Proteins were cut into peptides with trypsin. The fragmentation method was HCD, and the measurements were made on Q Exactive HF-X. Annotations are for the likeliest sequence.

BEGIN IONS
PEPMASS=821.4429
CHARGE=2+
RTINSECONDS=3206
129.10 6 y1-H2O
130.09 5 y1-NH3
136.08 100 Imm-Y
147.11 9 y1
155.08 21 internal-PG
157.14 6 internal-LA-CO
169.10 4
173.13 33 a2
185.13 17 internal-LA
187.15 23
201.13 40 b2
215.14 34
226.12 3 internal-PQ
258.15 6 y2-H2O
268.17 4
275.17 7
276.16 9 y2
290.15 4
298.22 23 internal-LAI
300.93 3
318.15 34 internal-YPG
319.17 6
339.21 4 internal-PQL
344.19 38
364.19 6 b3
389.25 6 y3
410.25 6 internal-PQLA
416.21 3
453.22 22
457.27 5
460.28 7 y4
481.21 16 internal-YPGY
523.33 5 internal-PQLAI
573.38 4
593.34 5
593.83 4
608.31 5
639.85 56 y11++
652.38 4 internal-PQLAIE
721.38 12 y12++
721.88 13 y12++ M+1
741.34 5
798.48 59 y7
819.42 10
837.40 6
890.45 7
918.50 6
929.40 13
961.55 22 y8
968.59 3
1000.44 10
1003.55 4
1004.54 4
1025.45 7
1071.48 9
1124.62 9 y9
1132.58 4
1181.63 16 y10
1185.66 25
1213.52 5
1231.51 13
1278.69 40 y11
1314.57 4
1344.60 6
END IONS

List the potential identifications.
SLYPGYYPQLAIEK - near certain, 99%
Likely interfering peptide: TLEIPAVVGSEVATQK/2 at m/z 821.47, with 215.14 b2 | 275.17 y2 | 344.19 b3 | 457.27 b4 | 918.50 y9 | 1185.66 y12